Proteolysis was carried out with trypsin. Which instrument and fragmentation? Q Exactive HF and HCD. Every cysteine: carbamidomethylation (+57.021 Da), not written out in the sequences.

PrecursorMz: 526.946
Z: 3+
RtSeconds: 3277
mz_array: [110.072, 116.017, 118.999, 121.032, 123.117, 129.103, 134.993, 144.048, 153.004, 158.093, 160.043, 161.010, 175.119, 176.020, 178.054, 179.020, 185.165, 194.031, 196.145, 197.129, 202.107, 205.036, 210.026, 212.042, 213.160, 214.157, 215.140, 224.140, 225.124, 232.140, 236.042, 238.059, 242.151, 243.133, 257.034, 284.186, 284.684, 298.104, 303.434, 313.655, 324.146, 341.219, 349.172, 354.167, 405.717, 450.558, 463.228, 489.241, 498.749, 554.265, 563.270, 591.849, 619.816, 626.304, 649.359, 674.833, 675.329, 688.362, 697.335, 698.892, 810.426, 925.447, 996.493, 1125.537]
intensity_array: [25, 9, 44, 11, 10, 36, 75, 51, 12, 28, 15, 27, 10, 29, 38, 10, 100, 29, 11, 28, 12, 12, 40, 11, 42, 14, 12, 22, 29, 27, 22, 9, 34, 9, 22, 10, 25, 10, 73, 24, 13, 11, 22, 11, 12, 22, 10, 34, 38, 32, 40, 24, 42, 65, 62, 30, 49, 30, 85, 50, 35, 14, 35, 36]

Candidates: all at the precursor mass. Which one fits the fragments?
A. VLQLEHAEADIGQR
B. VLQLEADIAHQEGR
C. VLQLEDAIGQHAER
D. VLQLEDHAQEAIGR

Result: B, VLQLEADIAHQEGR.

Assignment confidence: secure
Marked peaks: {"175.119": "y1", "232.140": "y2", "489.241": "y4", "626.304": "y5", "313.655": "y5++", "697.335": "y6", "349.172": "y6++", "810.426": "y7", "405.717": "y7++", "925.447": "y8", "463.228": "y8++", "996.493": "y9", "498.749": "y9++", "1125.537": "y10", "563.270": "y10++", "619.816": "y11++", "213.160": "b2", "341.219": "b3", "158.093": "y1-NH3", "554.265": "y10-H2O++", "674.833": "y12-H2O++", "675.329": "y12-NH3++", "185.165": "a2", "214.157": "internal LQ-CO", "215.140": "internal LE-CO", "225.124": "internal LE-H2O", "242.151": "internal LQ", "243.133": "internal LE", "110.072": "imm H"}